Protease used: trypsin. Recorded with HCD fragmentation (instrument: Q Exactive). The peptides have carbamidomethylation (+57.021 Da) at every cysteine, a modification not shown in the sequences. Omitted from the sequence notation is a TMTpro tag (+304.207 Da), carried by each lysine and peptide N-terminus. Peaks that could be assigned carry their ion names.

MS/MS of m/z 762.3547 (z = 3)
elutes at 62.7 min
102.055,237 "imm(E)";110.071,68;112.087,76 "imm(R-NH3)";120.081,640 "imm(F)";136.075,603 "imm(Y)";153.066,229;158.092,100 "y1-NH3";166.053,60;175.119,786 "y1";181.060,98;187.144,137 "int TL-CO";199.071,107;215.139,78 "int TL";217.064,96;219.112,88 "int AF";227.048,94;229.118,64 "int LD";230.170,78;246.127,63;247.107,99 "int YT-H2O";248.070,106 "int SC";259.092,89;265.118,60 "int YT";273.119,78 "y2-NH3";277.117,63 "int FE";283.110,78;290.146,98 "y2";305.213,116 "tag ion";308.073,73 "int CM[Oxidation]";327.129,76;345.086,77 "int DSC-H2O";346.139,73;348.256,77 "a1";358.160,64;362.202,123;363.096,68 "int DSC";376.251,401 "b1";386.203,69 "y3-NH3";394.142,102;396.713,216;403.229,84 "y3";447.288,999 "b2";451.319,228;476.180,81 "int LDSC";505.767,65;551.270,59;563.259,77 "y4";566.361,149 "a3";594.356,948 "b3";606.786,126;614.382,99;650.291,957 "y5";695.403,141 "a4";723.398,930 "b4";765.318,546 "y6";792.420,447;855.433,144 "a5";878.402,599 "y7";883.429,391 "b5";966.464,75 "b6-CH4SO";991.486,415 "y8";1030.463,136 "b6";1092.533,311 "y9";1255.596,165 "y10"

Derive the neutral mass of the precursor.
Multiplying (m/z − 1.00728) by 3 gives a neutral mass of 2284.042 Da.

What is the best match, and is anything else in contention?
AAFECM[Oxidation]YTLLDSCLDR - 99%

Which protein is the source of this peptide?
Cullin-associated NEDD8-dissociated protein 1 (CAND1, Q86VP6), residues 1084 to 1099.

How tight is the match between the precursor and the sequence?
From the calculated m/z, 762.3572, an error of -3.3 ppm follows.

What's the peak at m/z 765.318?
m/z 765.318 is labelled y6, which refers to the last 6 residues (DSCLDR), charge 1+.

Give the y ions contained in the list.
y1, y2, y3, y4, y5, y6, y7, y8, y9 and y10.